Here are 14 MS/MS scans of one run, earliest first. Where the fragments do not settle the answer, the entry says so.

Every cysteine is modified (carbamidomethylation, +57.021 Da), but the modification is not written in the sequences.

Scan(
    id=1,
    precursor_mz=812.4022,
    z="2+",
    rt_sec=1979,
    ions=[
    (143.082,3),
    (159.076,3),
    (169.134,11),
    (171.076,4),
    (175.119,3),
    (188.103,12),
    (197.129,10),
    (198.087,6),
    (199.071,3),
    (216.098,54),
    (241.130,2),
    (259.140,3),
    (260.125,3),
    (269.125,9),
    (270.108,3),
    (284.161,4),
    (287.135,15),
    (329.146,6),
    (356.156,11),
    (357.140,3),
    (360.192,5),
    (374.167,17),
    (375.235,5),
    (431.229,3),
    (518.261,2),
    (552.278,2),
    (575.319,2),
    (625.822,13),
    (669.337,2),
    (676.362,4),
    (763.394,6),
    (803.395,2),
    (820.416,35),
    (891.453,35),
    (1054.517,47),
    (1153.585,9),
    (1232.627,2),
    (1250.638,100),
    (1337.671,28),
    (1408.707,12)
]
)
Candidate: NTASPVYAGSTAESLR (confidence 99%)
PTMs: none
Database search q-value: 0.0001
Stretches of unproven order: N1-T2, A12-E13, S14-L15
Interpreted peaks:
159.076	int. AS
169.134	int. PV-CO
175.119	y(1)
188.103	a(2)
197.129	int. PV
198.087	b(2)-H2O
199.071	b(2)-NH3
216.098	b(2)
259.140	a(3)
260.125	int. TAS
269.125	b(3)-H2O
270.108	b(3)-NH3
284.161	int. SPV
287.135	b(3)
356.156	b(4)-H2O
357.140	b(4)-NH3
360.192	int. PVY
374.167	b(4)
375.235	y(3)
431.229	int. PVYA
552.278	b(6)-H2O
575.319	y(5)
625.822	y(12)(2+)
669.337	y(13)(2+)
676.362	y(6)
763.394	y(7)
803.395	precursor-H2O(2+)
820.416	y(8)
891.453	y(9)
1054.517	y(10)
1153.585	y(11)
1232.627	y(12)-H2O
1250.638	y(12)
1337.671	y(13)
1408.707	y(14)

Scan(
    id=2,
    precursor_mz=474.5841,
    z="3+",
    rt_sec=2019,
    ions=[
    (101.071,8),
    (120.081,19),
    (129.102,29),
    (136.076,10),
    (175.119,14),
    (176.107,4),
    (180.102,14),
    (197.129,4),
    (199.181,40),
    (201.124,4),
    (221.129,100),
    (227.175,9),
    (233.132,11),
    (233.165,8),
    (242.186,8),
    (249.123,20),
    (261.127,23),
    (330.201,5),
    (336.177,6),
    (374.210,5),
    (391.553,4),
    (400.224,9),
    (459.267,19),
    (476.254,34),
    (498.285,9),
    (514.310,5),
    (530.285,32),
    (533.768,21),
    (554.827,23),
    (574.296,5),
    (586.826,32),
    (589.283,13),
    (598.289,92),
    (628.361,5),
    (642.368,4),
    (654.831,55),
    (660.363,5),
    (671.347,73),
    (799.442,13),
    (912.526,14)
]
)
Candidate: LLEDYEQSLRR (confidence 99%)
PTMs: none
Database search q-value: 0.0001
Stretches of unproven order: Y5-E6, Q7-R10
Interpreted peaks:
101.071	imm Q
136.076	imm Y
175.119	y(1)
199.181	a(2)
227.175	b(2)
330.201	y(5)(2+)
476.254	y(7)(2+)
514.310	y(4)-NH3
533.768	y(8)(2+)
589.283	y(9)-H2O(2+)
598.289	y(9)(2+)
642.368	y(5)-NH3
654.831	y(10)(2+)

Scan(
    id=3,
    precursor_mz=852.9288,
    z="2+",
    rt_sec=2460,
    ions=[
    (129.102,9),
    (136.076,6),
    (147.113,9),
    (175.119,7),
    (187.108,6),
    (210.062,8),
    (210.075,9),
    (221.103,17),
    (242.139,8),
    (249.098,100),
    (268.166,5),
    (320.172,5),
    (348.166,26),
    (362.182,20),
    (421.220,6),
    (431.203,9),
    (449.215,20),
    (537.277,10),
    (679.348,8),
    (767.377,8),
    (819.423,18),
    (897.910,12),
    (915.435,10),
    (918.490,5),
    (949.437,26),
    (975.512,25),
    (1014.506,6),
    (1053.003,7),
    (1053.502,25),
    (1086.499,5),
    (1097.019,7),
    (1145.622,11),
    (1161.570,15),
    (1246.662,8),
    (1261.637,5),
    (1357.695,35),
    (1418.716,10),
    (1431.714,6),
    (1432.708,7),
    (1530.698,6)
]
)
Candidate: (pyro)-QHVPVFVSEQMVGHK (confidence 90%)
PTMs: cyclisation to pyroglutamate on the N-terminus
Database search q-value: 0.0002
Stretches of unproven order: Q1-H2, P4-V5, S8-H14
Interpreted peaks:
129.102	y(1)-H2O
147.113	y(1)
187.108	int. VS
221.103	a(2)
249.098	b(2)
320.172	a(3)
348.166	b(3)
449.215	y(8)-H2O(2+)
679.348	y(12)(2+)
915.435	y(8)
1014.506	y(9)
1161.570	y(10)
1357.695	y(12)

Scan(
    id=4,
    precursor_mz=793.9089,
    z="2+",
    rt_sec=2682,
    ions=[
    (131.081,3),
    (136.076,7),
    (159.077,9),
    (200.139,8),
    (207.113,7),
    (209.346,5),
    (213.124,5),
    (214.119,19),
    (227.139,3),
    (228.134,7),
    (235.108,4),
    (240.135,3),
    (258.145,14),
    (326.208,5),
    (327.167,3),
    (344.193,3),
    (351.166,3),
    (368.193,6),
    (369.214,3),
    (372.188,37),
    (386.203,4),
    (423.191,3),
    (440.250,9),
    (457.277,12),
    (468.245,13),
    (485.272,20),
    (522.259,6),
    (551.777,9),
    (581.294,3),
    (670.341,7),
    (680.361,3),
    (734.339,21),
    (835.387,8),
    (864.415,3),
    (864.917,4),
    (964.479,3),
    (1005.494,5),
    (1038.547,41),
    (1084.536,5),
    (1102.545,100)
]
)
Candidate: SAVNIPGLTPDVM(ox)EK (confidence 99%)
PTMs: oxidation on M13
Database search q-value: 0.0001
Stretches of unproven order: S1-A2, G7-L8, P10-D11, M13-K15
Interpreted peaks:
131.081	a(2)
159.077	b(2)
200.139	int. NI-CO
214.119	int. VN
228.134	int. NI
240.135	b(3)-H2O
258.145	b(3)
344.193	a(4)
369.214	int. PGLT
372.188	b(4)
423.191	y(3)
457.277	a(5)
468.245	b(5)-NH3
485.272	b(5)
522.259	y(4)
551.777	y(10)(2+)
581.294	int. PGLTPD
670.341	y(6)-CH4SO
734.339	y(6)
835.387	y(7)
1005.494	y(9)
1038.547	y(10)-CH4SO
1084.536	y(10)-H2O
1102.545	y(10)

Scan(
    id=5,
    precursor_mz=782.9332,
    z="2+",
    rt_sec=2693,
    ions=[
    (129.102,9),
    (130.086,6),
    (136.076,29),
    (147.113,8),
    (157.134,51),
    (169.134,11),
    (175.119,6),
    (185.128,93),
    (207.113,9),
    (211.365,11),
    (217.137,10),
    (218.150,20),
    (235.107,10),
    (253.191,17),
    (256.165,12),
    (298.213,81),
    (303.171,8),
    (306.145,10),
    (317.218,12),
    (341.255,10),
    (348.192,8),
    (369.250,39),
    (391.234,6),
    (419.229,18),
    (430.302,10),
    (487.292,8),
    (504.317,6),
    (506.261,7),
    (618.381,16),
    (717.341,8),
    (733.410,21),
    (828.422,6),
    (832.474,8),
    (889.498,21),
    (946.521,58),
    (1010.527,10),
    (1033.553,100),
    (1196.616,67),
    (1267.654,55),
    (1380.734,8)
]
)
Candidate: ALIAYSGGVDSTLVAK (confidence 99%)
PTMs: none
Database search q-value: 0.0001
Stretches of unproven order: A1-L2, S11-T12
Interpreted peaks:
129.102	y(1)-H2O
130.086	y(1)-NH3
136.076	imm Y
147.113	y(1)
157.134	a(2)
185.128	b(2)
207.113	int. AY-CO
218.150	y(2)
235.107	int. AY
298.213	b(3)
317.218	y(3)
341.255	a(4)
348.192	int. IAY
369.250	b(4)
430.302	y(4)
618.381	y(6)
733.410	y(7)
832.474	y(8)
889.498	y(9)
946.521	y(10)
1033.553	y(11)
1196.616	y(12)
1267.654	y(13)
1380.734	y(14)

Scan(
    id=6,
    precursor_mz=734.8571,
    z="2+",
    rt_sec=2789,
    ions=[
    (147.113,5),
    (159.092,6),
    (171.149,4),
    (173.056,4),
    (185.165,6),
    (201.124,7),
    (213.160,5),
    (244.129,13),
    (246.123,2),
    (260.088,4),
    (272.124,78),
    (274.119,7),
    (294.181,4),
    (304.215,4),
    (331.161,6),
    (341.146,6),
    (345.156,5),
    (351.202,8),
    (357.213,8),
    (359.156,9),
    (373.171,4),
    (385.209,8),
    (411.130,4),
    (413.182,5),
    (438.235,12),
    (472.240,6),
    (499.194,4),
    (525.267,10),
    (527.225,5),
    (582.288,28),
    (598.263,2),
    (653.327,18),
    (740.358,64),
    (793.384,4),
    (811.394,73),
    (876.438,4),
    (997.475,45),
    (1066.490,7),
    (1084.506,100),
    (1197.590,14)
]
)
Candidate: GDVISWASAGSSGFK (confidence 99%)
PTMs: none
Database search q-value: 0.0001
Stretches of unproven order: G1-D2
Interpreted peaks:
147.113	y(1)
159.092	imm W
173.056	b(2)
185.165	int. VI-CO
201.124	int. IS
213.160	int. VI
244.129	a(3)
246.123	int. SW-CO
272.124	b(3)
274.119	int. SW
294.181	y(2)
345.156	int. SWA
351.202	y(3)
357.213	a(4)
385.209	b(4)
438.235	y(4)
472.240	b(5)
525.267	y(5)
582.288	y(6)
653.327	y(7)
740.358	y(8)
793.384	y(9)-H2O
811.394	y(9)
997.475	y(10)
1066.490	y(11)-H2O
1084.506	y(11)
1197.590	y(12)

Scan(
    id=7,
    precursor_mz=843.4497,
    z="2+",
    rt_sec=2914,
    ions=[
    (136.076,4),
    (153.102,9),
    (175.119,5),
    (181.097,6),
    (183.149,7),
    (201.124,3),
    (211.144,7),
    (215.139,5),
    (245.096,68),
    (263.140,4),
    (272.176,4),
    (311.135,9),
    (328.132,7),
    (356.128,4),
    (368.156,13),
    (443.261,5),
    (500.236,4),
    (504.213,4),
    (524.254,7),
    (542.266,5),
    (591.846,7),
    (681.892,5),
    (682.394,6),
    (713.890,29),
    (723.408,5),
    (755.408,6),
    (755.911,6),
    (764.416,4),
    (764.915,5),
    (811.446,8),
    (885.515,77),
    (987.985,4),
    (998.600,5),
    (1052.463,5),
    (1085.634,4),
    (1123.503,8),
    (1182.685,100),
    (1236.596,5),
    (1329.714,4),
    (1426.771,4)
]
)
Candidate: ASTPM(ox)PSIPLSALASAR (confidence 99%)
PTMs: oxidation on M5
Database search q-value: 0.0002
Stretches of unproven order: A1-S2, P9-A16
Interpreted peaks:
175.119	y(1)
183.149	int. IP-CO
201.124	int. SI
211.144	int. IP
245.096	int. PM(ox)
443.261	y(9)(2+)
504.213	b(5)
542.266	int. PM(ox)PSI
591.846	y(12)(2+)
681.892	y(14)-CH4SO(2+)
682.394	y(14)-CH4SO(2+) iso1
713.890	y(14)(2+)
755.408	y(15)-H2O(2+)
755.911	y(15)-H2O(2+) iso1
764.416	y(15)(2+)
764.915	y(15)(2+) iso1
811.446	precursor-CH4SO(2+)
885.515	y(9)
998.600	y(10)
1085.634	y(11)
1182.685	y(12)
1329.714	y(13)
1426.771	y(14)

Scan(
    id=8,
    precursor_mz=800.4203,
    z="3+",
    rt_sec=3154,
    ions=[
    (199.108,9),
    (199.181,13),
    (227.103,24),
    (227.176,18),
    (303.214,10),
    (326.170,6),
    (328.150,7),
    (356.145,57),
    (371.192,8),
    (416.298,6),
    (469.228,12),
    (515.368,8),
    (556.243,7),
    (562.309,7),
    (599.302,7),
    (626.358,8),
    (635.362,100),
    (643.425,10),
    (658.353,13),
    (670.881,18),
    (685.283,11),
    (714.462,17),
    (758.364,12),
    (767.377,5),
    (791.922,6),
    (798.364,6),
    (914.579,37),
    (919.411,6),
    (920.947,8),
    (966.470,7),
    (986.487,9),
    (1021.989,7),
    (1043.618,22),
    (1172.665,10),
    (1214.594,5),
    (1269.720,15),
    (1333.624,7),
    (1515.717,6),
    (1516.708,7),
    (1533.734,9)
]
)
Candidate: LLIQGNNITVTEAIHDYVEEK (confidence 90%)
PTMs: none
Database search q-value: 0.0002
Stretches of unproven order: I3-Q4, G5-I8, T9-V10, T11-I14, H15-K21
Interpreted peaks:
199.181	a(2)
227.176	b(2)
758.364	y(13)-H2O(2+)
767.377	y(13)(2+)
919.411	y(7)
966.470	y(17)(2+)
1021.989	y(18)-NH3(2+)
1333.624	y(11)
1515.717	y(13)-H2O
1516.708	y(13)-NH3
1533.734	y(13)

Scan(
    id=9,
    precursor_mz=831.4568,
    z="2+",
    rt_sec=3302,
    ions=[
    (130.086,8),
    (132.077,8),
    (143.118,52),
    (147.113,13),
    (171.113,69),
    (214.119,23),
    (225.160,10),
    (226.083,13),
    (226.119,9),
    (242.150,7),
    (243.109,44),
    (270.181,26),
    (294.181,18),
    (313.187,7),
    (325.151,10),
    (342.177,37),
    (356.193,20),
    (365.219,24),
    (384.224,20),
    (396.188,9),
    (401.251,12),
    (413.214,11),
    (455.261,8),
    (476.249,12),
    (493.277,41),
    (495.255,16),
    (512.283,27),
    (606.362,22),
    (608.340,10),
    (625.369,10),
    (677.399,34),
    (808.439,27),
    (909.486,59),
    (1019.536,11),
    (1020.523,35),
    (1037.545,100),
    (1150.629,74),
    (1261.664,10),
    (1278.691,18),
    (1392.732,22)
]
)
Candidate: AVVNQIQTMAIQAFK (confidence 99%)
PTMs: none
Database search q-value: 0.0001
Stretches of unproven order: A1-V2
Interpreted peaks:
130.086	y(1)-NH3
143.118	a(2)
147.113	y(1)
171.113	b(2)
214.119	int. VN
242.150	int. QI
243.109	int. NQ
270.181	b(3)
294.181	y(2)
313.187	int. VVN
342.177	int. VNQ
356.193	int. NQI
365.219	y(3)
384.224	b(4)
455.261	int. VNQI
476.249	y(4)-NH3
493.277	y(4)
495.255	b(5)-NH3
512.283	b(5)
606.362	y(5)
608.340	b(6)-NH3
625.369	b(6)
677.399	y(6)
808.439	y(7)
909.486	y(8)
1019.536	y(9)-H2O
1020.523	y(9)-NH3
1037.545	y(9)
1150.629	y(10)
1261.664	y(11)-NH3
1278.691	y(11)
1392.732	y(12)

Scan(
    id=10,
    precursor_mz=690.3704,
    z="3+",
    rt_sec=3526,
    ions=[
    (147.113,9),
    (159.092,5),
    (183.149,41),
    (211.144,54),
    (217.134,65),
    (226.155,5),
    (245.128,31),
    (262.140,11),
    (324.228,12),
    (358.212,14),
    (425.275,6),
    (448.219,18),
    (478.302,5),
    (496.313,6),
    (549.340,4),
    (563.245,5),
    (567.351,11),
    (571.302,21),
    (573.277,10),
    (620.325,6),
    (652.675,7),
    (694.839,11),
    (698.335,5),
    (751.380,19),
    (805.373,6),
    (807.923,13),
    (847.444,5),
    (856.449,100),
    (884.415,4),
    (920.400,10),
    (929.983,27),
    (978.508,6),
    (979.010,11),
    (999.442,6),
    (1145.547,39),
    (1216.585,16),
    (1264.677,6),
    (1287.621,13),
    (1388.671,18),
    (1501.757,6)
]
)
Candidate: LPFPLLTAAPKDELDWDK (confidence 99%)
PTMs: none
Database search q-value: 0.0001
Stretches of unproven order: P10-K11, E13-L14
Interpreted peaks:
147.113	y(1)
159.092	imm W
183.149	a(2)
211.144	b(2)
217.134	int. PF-CO
226.155	int. PK
245.128	int. PF
262.140	y(2)
324.228	int. PLL
358.212	b(3)
425.275	int. PLLT
448.219	y(3)
496.313	int. PLLTA
563.245	y(4)
567.351	int. PLLTAA
571.302	y(15)(3+)
573.277	y(9)(2+)
620.325	y(16)(3+)
652.675	y(17)(3+)
694.839	y(12)(2+)
698.335	int. PKDELD
751.380	y(13)(2+)
805.373	y(6)
807.923	y(14)(2+)
847.444	y(15)-H2O(2+)
856.449	y(15)(2+)
920.400	y(7)
929.983	y(16)(2+)
978.508	y(17)(2+)
979.010	y(17)(2+) iso1
1145.547	y(9)
1216.585	y(10)
1287.621	y(11)
1388.671	y(12)
1501.757	y(13)

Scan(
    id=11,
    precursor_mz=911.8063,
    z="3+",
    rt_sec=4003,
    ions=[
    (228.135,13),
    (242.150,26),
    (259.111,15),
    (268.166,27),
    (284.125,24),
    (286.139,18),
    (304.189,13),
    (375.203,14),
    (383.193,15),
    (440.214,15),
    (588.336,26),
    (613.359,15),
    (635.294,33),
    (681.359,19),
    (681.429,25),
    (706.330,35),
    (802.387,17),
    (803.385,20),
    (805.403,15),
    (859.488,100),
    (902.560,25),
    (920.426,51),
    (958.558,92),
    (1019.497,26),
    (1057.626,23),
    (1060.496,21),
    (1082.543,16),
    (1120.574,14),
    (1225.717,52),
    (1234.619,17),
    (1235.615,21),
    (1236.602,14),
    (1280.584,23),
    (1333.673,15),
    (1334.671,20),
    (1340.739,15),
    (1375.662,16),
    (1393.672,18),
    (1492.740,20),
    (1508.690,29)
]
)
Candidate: LSGEALM(ox)GDLGYGIDPAVVGTIAQEIK (confidence 90%)
PTMs: oxidation on M7
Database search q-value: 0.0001
Stretches of unproven order: L1-G11, Y12-G13, P16-A17, G20-I22, A23-K27
Interpreted peaks:
268.166	int. PAV
284.125	int. DPA
286.139	int. GDL
383.193	int. GIDP
440.214	b(5)-H2O
588.336	y(5)
613.359	y(12)(2+)
859.488	y(8)
958.558	y(9)
1057.626	y(10)
1060.496	b(11)
1225.717	y(12)
1280.584	b(13)
1340.739	y(13)
1375.662	b(14)-H2O
1393.672	b(14)
1508.690	b(15)

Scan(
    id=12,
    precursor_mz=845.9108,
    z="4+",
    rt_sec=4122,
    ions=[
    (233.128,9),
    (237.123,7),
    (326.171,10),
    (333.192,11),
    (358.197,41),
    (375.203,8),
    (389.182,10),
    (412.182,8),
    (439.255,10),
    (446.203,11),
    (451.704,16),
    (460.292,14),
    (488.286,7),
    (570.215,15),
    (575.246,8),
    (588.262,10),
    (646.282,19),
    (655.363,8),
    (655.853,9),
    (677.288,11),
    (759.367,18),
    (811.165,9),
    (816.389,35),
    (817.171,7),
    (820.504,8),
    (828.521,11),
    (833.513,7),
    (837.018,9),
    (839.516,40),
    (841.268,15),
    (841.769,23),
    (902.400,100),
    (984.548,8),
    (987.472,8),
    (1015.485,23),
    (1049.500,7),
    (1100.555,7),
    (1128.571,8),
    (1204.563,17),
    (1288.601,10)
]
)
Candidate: NPAEYALGPYQPITTELYACILPQGDGDWK (confidence 90%)
PTMs: only the fixed ones
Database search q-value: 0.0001
Stretches of unproven order: N1-E4, P9-Q11, P12-A19, P23-Q24, G25-D28, W29-K30
Interpreted peaks:
333.192	y(2)
389.182	int. PYQ
412.182	b(4)
446.203	int. GPYQ
451.704	y(8)(2+)
570.215	int. PQGDGD
575.246	b(5)
646.282	b(6)
655.363	int. PITTEL
677.288	y(6)
759.367	b(7)
816.389	b(8)
902.400	y(8)
1015.485	y(9)
1128.571	y(10)
1204.563	b(11)
1288.601	y(11)

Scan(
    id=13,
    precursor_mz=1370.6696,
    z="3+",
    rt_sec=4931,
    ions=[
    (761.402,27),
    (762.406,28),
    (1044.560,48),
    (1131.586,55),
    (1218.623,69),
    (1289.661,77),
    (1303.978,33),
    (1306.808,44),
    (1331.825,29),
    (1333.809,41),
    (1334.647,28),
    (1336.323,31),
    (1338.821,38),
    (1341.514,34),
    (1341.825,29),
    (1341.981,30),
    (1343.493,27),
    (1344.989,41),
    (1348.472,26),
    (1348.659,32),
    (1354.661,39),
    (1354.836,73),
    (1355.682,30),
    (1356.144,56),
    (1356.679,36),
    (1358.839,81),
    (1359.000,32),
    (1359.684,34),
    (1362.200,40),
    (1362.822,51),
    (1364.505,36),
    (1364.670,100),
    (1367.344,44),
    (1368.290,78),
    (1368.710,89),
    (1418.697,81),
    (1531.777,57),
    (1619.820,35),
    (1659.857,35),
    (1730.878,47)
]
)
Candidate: VLDMEATSQAAGELAGFGIENQFAQLEASSGVEDELAALK (confidence 60%)
Interpreted peaks:
1044.560	y(10)
1131.586	y(11)
1218.623	y(12)
1289.661	y(13)
1364.670	precursor-H2O(3+)
1418.697	y(14)
1531.777	y(15)
1659.857	y(16)
1730.878	y(17)

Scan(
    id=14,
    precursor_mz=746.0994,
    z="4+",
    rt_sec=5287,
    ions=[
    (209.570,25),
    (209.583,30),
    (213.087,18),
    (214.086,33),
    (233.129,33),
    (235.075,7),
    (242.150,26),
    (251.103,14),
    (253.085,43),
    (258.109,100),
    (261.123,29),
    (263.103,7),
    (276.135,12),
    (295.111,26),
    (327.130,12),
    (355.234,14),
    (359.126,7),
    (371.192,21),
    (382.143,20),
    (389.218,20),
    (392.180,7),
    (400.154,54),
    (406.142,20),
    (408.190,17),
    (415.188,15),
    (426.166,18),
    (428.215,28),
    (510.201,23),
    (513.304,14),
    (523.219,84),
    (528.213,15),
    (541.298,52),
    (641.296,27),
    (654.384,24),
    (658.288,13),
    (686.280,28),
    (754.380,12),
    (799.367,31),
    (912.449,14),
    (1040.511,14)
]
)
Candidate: DAALGLLSAEDANETAPYFDYIIQFM(ox)S (confidence 90%)
PTMs: oxidation on M26
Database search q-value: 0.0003
Stretches of unproven order: D1-A3, S8-Y21, M26-S27
Interpreted peaks:
233.129	int. PY-CO
235.075	y(2)-H2O
242.150	int. IQ
253.085	y(2)
258.109	b(3)
261.123	int. PY
263.103	int. FD
276.135	int. QF
295.111	int. FM(ox)
355.234	int. IIQ
371.192	b(4)
382.143	y(3)-H2O
389.218	int. IQF
392.180	int. DYI
400.154	y(3)
408.190	int. PYF
426.166	int. YFD
428.215	b(5)
510.201	y(4)-H2O
513.304	a(6)
523.219	int. PYFD
528.213	y(4)
541.298	b(6)
641.296	y(5)
654.384	b(7)
686.280	int. PYFDY
754.380	y(6)
799.367	int. PYFDYI

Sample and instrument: organism=Synechocystis sp. PCC 6803 substr. GT-I. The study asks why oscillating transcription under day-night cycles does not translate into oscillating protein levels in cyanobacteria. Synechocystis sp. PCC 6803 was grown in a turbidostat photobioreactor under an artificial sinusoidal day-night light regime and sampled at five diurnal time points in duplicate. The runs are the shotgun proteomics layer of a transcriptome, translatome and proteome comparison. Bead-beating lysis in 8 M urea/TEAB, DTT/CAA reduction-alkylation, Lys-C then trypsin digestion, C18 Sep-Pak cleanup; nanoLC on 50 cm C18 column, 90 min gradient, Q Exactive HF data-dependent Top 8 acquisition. Sample conditions: strain: PCC 6803 substrain GT-I; material: cells; medium: BG-11; setting: turbidostat photobioreactor, artificial day-night light regime, 7% CO2. The proteins underwent trypsin digestion. Instrument used: Q Exactive HF. Fragmentation used: HCD.